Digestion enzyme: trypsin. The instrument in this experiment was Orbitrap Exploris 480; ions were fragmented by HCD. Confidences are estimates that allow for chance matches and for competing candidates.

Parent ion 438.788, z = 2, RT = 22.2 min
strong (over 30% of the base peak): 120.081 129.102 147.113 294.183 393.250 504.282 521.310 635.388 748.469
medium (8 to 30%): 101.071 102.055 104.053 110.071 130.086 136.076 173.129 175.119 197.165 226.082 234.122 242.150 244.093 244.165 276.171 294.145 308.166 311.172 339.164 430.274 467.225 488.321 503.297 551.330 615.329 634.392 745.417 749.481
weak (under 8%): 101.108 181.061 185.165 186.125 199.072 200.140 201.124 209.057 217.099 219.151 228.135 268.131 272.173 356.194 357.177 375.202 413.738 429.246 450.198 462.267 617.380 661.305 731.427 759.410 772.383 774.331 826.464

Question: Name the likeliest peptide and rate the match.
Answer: KIFTVLR [firm]

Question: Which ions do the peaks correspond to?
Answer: 175.12 is y1; 488.32 is y4; 635.39 is y5; 748.47 is y6; 617.38 is y5-H2O; 101.11 is a1; 430.27 is parent-NH3++; 120.08 is F immonium
Likely interfering peptide: ENIQVFK/2 at m/z 439.24, with 147.11 is y1; 244.09 is b2; 294.18 is y2; 357.18 is b3; 393.25 is y3; 521.31 is y4; 634.39 is y5